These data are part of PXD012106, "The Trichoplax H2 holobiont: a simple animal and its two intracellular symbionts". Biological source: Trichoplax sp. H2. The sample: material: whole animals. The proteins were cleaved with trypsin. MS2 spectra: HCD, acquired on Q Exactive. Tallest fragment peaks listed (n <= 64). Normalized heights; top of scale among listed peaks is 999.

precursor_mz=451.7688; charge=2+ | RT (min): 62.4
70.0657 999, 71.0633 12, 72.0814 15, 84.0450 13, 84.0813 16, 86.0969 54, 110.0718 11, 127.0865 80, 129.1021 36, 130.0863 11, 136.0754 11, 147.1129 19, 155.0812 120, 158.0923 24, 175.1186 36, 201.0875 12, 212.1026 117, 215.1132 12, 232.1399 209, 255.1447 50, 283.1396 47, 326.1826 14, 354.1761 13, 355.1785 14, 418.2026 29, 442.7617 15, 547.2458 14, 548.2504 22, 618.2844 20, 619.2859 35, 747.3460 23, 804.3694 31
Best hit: QQALTTIK (low, 60%)
Peaks accounted for: y1 = 147.1129, y1-H2O = 129.1021, y1-NH3 = 130.0863, precursor-H2O²⁺ = 442.7617, imm(Q-NH3) = 84.0450, imm(K-NH3) = 84.0813, imm(L/I) = 86.0969